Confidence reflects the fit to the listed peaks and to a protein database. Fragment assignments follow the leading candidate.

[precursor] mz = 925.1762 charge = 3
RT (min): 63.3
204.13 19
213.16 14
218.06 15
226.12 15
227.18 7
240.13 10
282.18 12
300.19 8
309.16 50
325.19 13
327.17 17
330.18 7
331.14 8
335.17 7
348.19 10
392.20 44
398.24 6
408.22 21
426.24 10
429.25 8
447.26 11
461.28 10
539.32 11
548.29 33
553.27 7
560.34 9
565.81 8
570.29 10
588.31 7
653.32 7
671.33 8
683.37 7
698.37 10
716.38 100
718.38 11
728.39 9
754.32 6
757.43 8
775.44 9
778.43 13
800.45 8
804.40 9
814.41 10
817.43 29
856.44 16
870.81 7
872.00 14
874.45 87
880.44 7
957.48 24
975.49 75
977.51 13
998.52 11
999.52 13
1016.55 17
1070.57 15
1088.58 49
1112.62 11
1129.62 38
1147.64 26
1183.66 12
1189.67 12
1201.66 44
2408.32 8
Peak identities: 204.13 y2, 213.16 b2, 226.12 int PAG, 227.18 int II, 282.18 b3-H2O, 300.19 b3, 325.19 int PAGV, 327.17 int PAGT, 330.18 int SFL-H2O, 335.17 y3, 348.19 int SFL, 392.20 y4, 426.24 int PAGTV, 429.25 b4-H2O, 447.26 b4, 539.32 int PAGTVI, 548.29 y6, 560.34 b5, 716.38 y8, 757.43 b7-H2O, 775.44 b7, 817.43 y9, 856.44 y10-H2O, 874.45 y10, 957.48 y11-H2O, 975.49 y11, 1016.55 b10-H2O, 1070.57 y12-H2O, 1088.58 y12, 1129.62 b11-H2O, 1147.64 b11, 1183.66 y13-H2O, 1201.66 y13
Match: LVSFLSQGTTLPAGTVIITGTPAGVGMGK
Estimated probability: 99%
Mods: none | Elemental formula: C124H209N31O38S | Calculated monoisotopic mass: 2772.5096 Da | Precursor error: -1.0 ppm | Share of listed intensity explained: 70% | Backbone bonds with an ion: 16 of 28 | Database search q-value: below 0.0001

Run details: Sample species: Fusarium graminearum. Conditions of this sample: extract: stress granule-enriched fraction. Digestion of the proteins employed trypsin. Instrument used: Q Exactive.